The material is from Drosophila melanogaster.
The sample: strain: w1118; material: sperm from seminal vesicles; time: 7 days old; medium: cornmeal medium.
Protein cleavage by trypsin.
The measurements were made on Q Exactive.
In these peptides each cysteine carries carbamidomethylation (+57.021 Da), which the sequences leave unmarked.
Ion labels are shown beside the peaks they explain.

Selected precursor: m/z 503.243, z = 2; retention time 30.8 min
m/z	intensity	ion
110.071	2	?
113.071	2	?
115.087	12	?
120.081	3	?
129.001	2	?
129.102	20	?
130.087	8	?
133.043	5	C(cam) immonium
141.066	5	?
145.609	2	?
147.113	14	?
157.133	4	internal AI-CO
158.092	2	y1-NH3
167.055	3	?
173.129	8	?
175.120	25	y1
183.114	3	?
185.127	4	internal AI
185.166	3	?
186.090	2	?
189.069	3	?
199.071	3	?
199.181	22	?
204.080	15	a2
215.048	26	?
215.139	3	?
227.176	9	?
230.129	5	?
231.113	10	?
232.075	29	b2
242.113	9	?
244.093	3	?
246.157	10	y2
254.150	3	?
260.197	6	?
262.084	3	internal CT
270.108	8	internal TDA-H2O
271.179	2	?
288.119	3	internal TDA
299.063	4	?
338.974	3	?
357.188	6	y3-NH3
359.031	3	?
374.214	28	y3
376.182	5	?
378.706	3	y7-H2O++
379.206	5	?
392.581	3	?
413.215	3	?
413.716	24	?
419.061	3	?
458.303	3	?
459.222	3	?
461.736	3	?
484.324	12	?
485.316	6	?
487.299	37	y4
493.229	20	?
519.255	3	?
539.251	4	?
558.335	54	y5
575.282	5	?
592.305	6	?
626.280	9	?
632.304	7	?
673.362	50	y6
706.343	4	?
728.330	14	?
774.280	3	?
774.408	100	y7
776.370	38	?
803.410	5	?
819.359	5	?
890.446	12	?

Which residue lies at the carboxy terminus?
Arginine, i.e. R.

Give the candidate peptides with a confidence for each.
ACTDAIQAR
Estimated confidence: very high

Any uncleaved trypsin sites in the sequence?
The peptide contains none.